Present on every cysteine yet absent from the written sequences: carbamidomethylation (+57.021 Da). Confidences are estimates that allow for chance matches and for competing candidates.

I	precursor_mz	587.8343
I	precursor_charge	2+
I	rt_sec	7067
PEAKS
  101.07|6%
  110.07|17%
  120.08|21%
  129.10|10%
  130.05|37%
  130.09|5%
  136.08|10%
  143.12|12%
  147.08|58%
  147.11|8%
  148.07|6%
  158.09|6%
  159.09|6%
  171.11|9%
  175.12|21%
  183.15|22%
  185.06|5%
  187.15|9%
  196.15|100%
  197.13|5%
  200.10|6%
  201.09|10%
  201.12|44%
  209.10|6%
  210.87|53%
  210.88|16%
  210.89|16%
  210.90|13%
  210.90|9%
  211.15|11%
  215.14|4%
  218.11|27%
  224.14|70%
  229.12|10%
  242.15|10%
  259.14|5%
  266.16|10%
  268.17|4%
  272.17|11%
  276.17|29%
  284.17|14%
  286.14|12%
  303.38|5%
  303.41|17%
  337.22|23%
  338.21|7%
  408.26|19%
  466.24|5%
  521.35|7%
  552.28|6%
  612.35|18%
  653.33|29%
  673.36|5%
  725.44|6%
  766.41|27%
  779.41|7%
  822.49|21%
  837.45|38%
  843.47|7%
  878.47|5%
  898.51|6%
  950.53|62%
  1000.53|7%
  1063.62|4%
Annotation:
- 175.12: y1
- 276.17: y2
- 552.28: y4
- 653.33: y5
- 766.41: y6
- 837.45: y7
- 950.53: y8
- 1063.62: y9
- 338.21: b3
- 158.09: y1-NH3
- 259.14: y2-NH3
- 197.13: a2
- 101.07: Q immonium
- 120.08: F immonium
Peptide call: (pyro)-QLLALTFETR [0.90]
Molecular formula: C54H87N13O16
Calculated monoisotopic mass: 1173.6394 Da
Bond coverage: 8 of 9
Protein: alanine transaminase (Alat, Q9VYD9)
Protein positions: 164-173
Taxon: Drosophila melanogaster
Neutral mass: 1173.654 Da
Residues whose order the peaks leave open: F7-E8

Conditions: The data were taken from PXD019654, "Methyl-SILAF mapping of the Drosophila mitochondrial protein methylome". Derived from Drosophila melanogaster. Protein cleavage by trypsin. Fragmentation was done with HCD.